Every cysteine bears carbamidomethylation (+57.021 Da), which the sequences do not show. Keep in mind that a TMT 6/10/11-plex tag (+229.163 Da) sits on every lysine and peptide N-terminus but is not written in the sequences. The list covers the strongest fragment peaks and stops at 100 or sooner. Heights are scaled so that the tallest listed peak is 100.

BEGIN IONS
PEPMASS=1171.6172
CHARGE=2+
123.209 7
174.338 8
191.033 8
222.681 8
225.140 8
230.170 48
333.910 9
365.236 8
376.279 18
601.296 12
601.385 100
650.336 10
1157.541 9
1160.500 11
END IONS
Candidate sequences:
- YQEYTNELQETLPQK - fairly high, 90%
Elemental formula: C99[13C]8H166N22[15N]2O34
Monoisotopic mass: 2341.2207 Da
Precursor mass error: -0.4 ppm
Intensity explained: 73%
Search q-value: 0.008
Neutral mass: 2341.220 Da
Order not shown by the fragments: Y1-E3, Y4-E7, L8-L12, P13-Q14
What each peak is: tag ion at 230.170, a1 at 365.236, y1 at 376.279, y3 at 601.385, b3 at 650.336, b7 at 1157.541

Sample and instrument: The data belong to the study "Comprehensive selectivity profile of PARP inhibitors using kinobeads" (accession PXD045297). Species sampled: Homo sapiens. Proteolytic enzyme: trypsin.